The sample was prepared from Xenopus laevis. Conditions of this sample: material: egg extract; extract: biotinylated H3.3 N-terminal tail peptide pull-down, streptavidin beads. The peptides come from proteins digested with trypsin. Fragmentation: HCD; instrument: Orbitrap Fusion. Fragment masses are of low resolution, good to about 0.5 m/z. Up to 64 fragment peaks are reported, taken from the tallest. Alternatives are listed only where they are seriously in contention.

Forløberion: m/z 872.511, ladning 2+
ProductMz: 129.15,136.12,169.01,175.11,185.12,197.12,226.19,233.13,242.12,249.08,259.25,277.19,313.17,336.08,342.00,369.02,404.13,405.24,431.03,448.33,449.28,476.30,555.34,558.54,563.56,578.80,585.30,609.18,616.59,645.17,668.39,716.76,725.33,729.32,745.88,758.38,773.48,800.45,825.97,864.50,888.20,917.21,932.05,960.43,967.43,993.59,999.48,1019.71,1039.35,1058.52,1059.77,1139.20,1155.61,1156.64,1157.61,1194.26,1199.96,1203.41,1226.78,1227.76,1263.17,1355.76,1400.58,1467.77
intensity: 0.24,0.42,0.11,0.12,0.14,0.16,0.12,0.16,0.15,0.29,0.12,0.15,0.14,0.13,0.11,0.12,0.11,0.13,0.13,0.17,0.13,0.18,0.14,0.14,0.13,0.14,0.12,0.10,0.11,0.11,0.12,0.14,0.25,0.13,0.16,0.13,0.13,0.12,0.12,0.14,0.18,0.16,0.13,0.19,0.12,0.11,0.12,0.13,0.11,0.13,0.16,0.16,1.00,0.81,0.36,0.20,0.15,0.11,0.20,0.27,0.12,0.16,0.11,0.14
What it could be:
  YIIGAAPVAYGLPVALR (confidence 99%)
Calculated mass: 1743.0083 Da
Bonds covered: 7 of 16
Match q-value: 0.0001
Observed mass: 1743.007 Da
Peak identities: 175.11 is y1, 249.08 is a2, 277.19 is b2, 555.34 is y5, 668.39 is y6, 725.33 is y7, 1058.52 is y10 or b11-H2O, 1155.61 is y11, 1156.64 is y11 isotope, 1226.78 is y12, 1467.77 is y15